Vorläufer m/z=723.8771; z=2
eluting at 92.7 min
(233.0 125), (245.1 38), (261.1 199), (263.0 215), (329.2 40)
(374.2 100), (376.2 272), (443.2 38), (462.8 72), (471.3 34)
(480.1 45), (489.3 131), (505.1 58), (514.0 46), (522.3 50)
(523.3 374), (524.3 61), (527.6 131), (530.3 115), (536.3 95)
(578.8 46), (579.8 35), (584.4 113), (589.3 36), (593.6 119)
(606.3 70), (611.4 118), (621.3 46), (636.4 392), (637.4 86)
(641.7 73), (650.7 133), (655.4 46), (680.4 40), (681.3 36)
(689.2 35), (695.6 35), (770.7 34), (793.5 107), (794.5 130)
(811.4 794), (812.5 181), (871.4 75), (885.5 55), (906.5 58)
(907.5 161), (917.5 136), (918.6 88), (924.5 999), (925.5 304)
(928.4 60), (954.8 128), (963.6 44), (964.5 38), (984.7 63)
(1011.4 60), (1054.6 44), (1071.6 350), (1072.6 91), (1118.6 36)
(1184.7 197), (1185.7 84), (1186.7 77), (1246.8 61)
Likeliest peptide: AEKNSPAIIFIDE [firm, 99%]
Mods: none
Formula: C65H103N15O22
Calculated monoisotopic mass: 1445.7402 Da
Precursor mass error: -0.4 ppm
Explained intensity: 69%
Backbone bonds with an ion: 8 of 12
Measured neutral mass: 1445.740 Da
Ion assignments:
(233.0 125) n/a, (245.1 38) y2-H2O, (261.1 199) n/a, (263.0 215) y2, (329.2 40) b3
(374.2 100) n/a, (376.2 272) y3, (443.2 38) b4, (462.8 72) n/a, (471.3 34) n/a
(480.1 45) n/a, (489.3 131) n/a, (505.1 58) n/a, (514.0 46) n/a, (522.3 50) n/a
(523.3 374) y4, (524.3 61) y4 13C, (527.6 131) n/a, (530.3 115) b5, (536.3 95) b10(2+)
(578.8 46) n/a, (579.8 35) n/a, (584.4 113) n/a, (589.3 36) n/a, (593.6 119) n/a
(606.3 70) n/a, (611.4 118) n/a, (621.3 46) n/a, (636.4 392) y5, (637.4 86) y5 13C
(641.7 73) n/a, (650.7 133) n/a, (655.4 46) n/a, (680.4 40) b7-H2O, (681.3 36) n/a
(689.2 35) n/a, (695.6 35) n/a, (770.7 34) n/a, (793.5 107) b8-H2O, (794.5 130) b8-NH3
(811.4 794) b8, (812.5 181) b8 13C, (871.4 75) n/a, (885.5 55) n/a, (906.5 58) b9-H2O
(907.5 161) b9-NH3, (917.5 136) y8, (918.6 88) y8 13C, (924.5 999) b9, (925.5 304) b9 13C
(928.4 60) n/a, (954.8 128) n/a, (963.6 44) n/a, (964.5 38) n/a, (984.7 63) n/a
(1011.4 60) n/a, (1054.6 44) b10-NH3, (1071.6 350) b10, (1072.6 91) b10 13C, (1118.6 36) y10
(1184.7 197) b11, (1185.7 84) b11 13C, (1186.7 77) n/a, (1246.8 61) y11

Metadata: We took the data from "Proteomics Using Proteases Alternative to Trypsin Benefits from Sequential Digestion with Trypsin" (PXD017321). Species: Schizosaccharomyces pombe OY26. Sample conditions: strain: oy26; material: whole cell lysate; extract: in-gel digest with GluC. Digestion of the proteins employed Glu-C. Fragmentation: CID; instrument: LTQ Orbitrap Elite. Expect fragment mass errors of up to 0.5 m/z.